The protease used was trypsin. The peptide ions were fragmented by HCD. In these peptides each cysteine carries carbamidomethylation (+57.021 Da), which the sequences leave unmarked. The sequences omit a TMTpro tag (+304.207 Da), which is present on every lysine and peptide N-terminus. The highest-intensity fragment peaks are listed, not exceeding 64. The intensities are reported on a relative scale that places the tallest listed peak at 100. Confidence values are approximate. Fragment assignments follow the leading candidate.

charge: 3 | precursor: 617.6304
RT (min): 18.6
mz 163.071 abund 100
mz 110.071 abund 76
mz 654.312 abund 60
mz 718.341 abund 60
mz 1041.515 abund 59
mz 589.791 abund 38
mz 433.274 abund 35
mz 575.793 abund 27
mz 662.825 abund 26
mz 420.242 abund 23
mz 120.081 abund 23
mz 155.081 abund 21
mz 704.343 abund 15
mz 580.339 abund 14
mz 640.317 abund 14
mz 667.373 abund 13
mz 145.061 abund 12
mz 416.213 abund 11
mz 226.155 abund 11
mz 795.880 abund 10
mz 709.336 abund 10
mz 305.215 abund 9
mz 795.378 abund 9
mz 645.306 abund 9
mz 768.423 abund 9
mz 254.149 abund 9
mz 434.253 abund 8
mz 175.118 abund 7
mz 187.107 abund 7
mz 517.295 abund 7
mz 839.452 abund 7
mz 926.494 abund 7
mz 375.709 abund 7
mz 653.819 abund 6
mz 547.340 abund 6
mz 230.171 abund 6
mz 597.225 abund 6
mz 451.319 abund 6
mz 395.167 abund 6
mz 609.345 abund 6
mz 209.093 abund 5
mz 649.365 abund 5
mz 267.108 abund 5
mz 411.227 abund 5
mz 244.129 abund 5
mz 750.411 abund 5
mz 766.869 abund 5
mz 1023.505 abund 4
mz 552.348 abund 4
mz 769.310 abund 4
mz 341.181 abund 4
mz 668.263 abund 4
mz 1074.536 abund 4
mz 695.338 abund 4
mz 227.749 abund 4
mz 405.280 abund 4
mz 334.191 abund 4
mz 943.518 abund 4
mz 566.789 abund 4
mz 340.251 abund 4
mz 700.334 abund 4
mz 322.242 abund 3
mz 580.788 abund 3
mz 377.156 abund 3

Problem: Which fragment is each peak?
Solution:
163.071 y2 +SG
416.213 y5 +PGV
433.274 b1 +Q
580.339 b2 +F
667.373 b3 +S
768.423 b4 +T
839.452 b5 +A
926.494 b6 +S
1041.515 b7 +D
589.791 b8 2+ +H
654.312 b9 2+ +E
718.341 b10 2+ +Q
766.869 b11 2+ +P
795.378 b12 2+ +G
145.061 y2-H2O
244.129 y3-H2O
649.365 b3-H2O
750.411 b4-H2O
1023.505 b7-H2O
580.788 b8-H2O 2+
645.306 b9-H2O 2+
709.336 b10-H2O 2+
405.280 a1
552.348 a2
155.081 int(PG)
187.107 int(VS)
254.149 int(PGV)
267.108 int(HE)
341.181 int(PGVS)
377.156 int(HEQ-H2O)
395.167 int(HEQ)
110.071 immonium H
120.081 immonium F
305.215 whole tag
795.880 b12 2+ iso1

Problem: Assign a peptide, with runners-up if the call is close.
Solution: QFSTASDHEQPGVSG (confidence 99%)

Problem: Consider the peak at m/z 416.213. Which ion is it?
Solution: m/z 416.213: y5, the last 5 residues (PGVSG), charge 1+.

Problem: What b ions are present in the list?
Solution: b1, b2, b3, b4, b5, b6, b7, b8, b9, b10, b11 and b12.

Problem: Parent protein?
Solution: TBC1 domain family member 9B (TBC1D9B, Q66K14), residues 1236 to 1250.